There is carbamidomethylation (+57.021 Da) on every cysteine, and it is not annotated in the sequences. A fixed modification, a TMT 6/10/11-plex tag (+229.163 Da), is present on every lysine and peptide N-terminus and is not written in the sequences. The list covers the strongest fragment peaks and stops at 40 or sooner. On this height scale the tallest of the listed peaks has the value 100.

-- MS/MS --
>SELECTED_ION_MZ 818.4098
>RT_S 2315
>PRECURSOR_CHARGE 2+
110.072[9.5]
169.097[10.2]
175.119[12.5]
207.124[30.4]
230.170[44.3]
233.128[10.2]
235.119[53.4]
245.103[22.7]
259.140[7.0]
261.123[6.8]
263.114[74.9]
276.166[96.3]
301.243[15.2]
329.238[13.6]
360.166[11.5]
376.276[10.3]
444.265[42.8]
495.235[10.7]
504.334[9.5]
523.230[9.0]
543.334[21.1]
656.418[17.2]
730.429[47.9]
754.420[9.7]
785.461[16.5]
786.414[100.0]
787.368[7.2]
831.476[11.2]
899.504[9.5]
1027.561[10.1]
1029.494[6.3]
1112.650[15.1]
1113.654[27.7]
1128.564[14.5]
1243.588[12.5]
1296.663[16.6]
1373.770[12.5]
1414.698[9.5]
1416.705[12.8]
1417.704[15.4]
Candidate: VDVLENQAM(ox)DTR
Match probability: 90%
Chemical formula: C64[13C]4H115N18[15N]O25S | Mass error: -5.3 ppm | Explained intensity: 52% | Bonds covered: 9 of 11 | Residues the ladder does not order: A8-D10
Peaks accounted for: 175.12: y1 +R, 276.17: y2 +T, 329.24: b1 +V, 444.27: b2 +D, 543.33: b3 +V, 656.42: b4 +L, 785.46: b5 +E, 899.50: b6 +N, 1027.56: b7 +Q, 259.14: y2-NH3, 787.37: y7-CH4SO, 1029.49: y9-CH4SO, 1128.56: y10-CH4SO, 1243.59: y11-CH4SO, 1296.66: b10-CH4SO, 301.24: a1, 786.41: precursor-CH4SO²⁺, 230.17: intact tag

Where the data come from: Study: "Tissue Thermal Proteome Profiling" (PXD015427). The origin of the sample is Rattus norvegicus. The digest was prepared with trypsin. Instrument used: Q Exactive. Fragmentation used: HCD.